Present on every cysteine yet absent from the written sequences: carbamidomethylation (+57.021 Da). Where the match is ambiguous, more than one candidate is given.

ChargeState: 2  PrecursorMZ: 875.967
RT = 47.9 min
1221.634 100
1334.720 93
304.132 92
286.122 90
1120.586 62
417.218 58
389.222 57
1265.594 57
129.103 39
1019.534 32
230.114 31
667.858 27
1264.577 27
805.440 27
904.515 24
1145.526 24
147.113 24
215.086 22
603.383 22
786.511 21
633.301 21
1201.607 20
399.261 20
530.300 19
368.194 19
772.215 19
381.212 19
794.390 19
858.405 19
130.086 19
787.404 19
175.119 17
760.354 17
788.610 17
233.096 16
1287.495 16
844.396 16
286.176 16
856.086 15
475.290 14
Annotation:
147.11 y_1
475.29 y_5
603.38 y_6
805.44 y_8
904.52 y_9
1019.53 y_10
1120.59 y_11
1221.63 y_12
1334.72 y_13
667.86 y_13²⁺
233.10 b_2
304.13 b_3
417.22 b_4
530.30 b_5
129.10 y_1-H2O
130.09 y_1-NH3
215.09 b_2-H2O
286.12 b_3-H2O
794.39 b_16-NH3²⁺
389.22 a_4
286.18 int(TAI)
399.26 int(TAIL)
Best hit: MTAILTTDVSDKAGSIK - tentative; alternatively MTAILTTDVSDKAGSLK - tentative

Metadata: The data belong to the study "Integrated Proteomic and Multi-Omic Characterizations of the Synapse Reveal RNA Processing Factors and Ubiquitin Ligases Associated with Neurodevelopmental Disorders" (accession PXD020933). Species listed for the study: Homo sapiens and Mus musculus. PSD fractionation (sucrose/Triton/deoxycholate) or antibody immunoprecipitation from cortex lysate; SDS-PAGE, gel slices trypsin-digested, peptides extracted, stage-tip desalting; nanoLC (EASY-nLC1200) on Q Exactive Plus Orbitrap. Experimental condition: strain: hiPSC-derived induced neurons; material: induced neurons; time: 3 weeks; extract: postsynaptic density fraction. Peptides were produced with trypsin as the protease. The peptide ions were fragmented by HCD.